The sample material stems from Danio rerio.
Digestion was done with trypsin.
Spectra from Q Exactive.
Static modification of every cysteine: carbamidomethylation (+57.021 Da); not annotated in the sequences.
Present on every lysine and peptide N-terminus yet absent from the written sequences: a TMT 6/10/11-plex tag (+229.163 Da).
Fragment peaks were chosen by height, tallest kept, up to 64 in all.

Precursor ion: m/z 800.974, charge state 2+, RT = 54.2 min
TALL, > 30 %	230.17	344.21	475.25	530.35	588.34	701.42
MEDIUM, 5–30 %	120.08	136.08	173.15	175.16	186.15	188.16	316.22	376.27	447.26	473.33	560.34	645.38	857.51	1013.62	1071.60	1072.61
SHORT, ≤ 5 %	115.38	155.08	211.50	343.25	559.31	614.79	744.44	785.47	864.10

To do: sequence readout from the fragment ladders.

The precursor ion (m/z 800.974, charge 2+) has a neutral mass of 1599.933 Da.

y series (read from the C-terminus; start 19.018, water plus a proton):
y1 376.27: +357.25 = K(+229.16)
y2 473.33: +97.06 = P
y3 530.35: +57.02 = G
y4 645.38: +115.03 = D
y5 744.44: +99.06 = V
y? 1013.62: +269.18 = tentatively L/I + R, order unknown
Step from the final y ion to the whole peptide (MH+): 587.32 = a gap of unknown composition

Reading the b ions from the N-terminus, with a proton (1.007) as the start:
b1 344.21: +343.20 = N with the terminal +229.16
b2 475.25: +131.04 = M
b3 588.34: +113.09 = L/I
b4 701.42: +113.08 = L/I
b? 857.51: +156.09 = tentatively R, or G + V, order unknown
b? 1071.60: +214.09 = tentatively D + V, order unknown
Between the last b ion and the whole peptide (MH+ - H2O): 511.33 = a gap of unknown composition

Putting the steps together: NMLL<156.09>VDGPK. This is not a full sequence. L stands for leucine or isoleucine, which have the same mass.

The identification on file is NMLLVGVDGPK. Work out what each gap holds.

- VG: calculated 156.090, observed 156.09
Total: 1599.942 Da calculated, 1599.933 Da from the precursor.

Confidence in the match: 99%
Assignments: 376.27 is y1; 473.33 is y2; 530.35 is y3; 645.38 is y4; 744.44 is y5; 1013.62 is y8; 344.21 is b1; 475.25 is b2; 588.34 is b3; 701.42 is b4; 857.51 is b6; 1071.60 is b8; 316.22 is a1; 447.26 is a2; 560.34 is a3; 155.08 is int GP; 230.17 is tag ion; 1072.61 is b8 isotope